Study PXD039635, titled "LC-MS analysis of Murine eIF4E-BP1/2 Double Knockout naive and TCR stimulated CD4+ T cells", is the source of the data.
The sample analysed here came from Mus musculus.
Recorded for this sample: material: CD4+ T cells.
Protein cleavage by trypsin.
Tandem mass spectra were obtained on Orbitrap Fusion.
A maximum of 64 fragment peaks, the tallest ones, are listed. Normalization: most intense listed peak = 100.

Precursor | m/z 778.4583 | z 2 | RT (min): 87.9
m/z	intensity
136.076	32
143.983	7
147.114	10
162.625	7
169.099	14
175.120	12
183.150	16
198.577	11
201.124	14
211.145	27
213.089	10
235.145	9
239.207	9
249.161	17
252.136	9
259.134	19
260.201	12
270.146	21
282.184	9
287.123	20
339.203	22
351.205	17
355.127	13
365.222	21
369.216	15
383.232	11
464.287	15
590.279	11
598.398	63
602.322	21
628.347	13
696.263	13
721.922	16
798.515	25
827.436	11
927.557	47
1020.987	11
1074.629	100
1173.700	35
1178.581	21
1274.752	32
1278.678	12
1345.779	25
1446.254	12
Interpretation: LPATVFESLPLQIK (99%)
Mods: none
Elemental formula: C74H122N16O20
Calculated monoisotopic mass: 1554.9021 Da
Matched intensity: 66%
From protein: Type II inositol 3,4-bisphosphate 4-phosphatase (Inpp4b, Q6P1Y8)
Protein positions: 707-720
Observed mass: 1554.902 Da
Order not fixed by the main ion series: S8-L9, P10-Q12
Marked peaks: y1 +K = 147.114; y2 +I = 260.201; y5 +PLQ = 598.398; y7 +SL = 798.515; y8 +E = 927.557; y8^2 = 464.287; y9 +F = 1074.629; y10 +V = 1173.700; y11 +T = 1274.752; y12 +A = 1345.779; y13^2 +P = 721.922; b2 +LP = 211.145; b3 +A = 282.184; b4 +T = 383.232; b4-18 = 365.222; b8-18 = 827.436; a2 = 183.150; internal PA = 169.099; internal TV = 201.124; internal PAT-18 = 252.136; internal PAT = 270.146; internal PLQ = 339.203; internal PATV = 369.216